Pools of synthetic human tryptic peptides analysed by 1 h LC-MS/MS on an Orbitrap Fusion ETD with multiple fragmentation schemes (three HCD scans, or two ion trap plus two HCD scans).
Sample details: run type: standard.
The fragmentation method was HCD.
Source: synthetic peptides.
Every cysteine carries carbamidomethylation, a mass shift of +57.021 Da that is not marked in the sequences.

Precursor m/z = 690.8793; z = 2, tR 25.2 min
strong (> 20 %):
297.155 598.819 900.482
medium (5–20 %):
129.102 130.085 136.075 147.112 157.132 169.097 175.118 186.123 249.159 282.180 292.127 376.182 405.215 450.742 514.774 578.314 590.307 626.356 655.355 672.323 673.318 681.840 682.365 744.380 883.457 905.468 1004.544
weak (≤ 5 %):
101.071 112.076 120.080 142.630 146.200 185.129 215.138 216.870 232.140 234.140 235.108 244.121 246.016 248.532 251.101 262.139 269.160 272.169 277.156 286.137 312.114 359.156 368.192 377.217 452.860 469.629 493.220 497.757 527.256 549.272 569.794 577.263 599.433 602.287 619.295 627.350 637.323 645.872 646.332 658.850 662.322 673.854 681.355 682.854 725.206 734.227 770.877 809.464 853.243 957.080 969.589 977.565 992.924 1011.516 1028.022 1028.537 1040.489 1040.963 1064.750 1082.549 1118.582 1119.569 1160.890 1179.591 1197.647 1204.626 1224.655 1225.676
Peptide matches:
1. ALPAQPLACARGR [confident]
Modifications: only the fixed ones
Calculated monoisotopic mass: 1379.7456 Da
Matched intensity: 50%
Precursor neutral mass: 1379.744 Da
Residues the ladder does not order: P6-R11
Ions assigned: y11^2 = 598.82, int. PAQ = 297.16, y8 = 900.48, y8-NH3 = 883.46, y11-NH3^2 = 590.31, y8^2 = 450.74, y6-NH3 = 673.32, prec-NH3^2 = 682.37, a2 = 157.13, int. PA = 169.10, y12^2 = 655.36, y9^2 = 514.77, y1 = 175.12, b3 = 282.18, b9-NH3 = 905.47, y9 = 1028.54, y9-NH3 = 1011.52, y10-NH3 = 1082.55, y2 = 232.14, y11-NH3 = 1179.59, y5-NH3 = 602.29, Q immonium = 101.07, b2 = 185.13